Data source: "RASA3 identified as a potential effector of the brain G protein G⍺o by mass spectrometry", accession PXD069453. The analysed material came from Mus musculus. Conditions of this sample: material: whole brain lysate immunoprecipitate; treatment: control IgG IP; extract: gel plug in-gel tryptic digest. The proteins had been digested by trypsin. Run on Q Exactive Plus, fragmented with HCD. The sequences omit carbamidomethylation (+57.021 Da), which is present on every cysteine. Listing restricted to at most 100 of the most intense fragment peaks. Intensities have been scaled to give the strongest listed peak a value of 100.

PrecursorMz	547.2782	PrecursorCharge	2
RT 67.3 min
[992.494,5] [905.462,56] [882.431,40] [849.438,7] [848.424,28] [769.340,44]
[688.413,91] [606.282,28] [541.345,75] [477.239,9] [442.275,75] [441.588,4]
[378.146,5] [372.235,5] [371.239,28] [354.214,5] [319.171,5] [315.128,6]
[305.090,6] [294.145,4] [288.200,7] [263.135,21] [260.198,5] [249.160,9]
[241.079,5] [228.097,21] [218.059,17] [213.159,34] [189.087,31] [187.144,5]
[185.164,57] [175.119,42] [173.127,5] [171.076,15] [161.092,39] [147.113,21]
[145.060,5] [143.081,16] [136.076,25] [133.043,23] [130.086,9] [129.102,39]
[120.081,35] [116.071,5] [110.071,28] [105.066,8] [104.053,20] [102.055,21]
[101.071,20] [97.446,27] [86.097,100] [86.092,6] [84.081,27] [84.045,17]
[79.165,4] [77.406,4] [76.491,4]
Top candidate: TSGCFVAPVR, 0.99
Chemical formula: C47H76N14O14S; Monoisotopic mass: 1092.5386 Da; Protein: Cerebellin-3 (Cbln3, Q9JHG0); Organism: Mus musculus
Peak labels: 175.119 [y1 +R], 371.239 [y3 +PV], 442.275 [y4 +A], 541.345 [y5 +V], 688.413 [y6 +F], 905.462 [y8 +GC], 992.494 [y9 +S], 189.087 [b2 +TS], 354.214 [y3-NH3], 171.076 [b2-H2O], 228.097 [b3-H2O], 161.092 [a2], 305.090 [int(SGC)], 120.081 [imm F], 133.043 [imm C(cam)]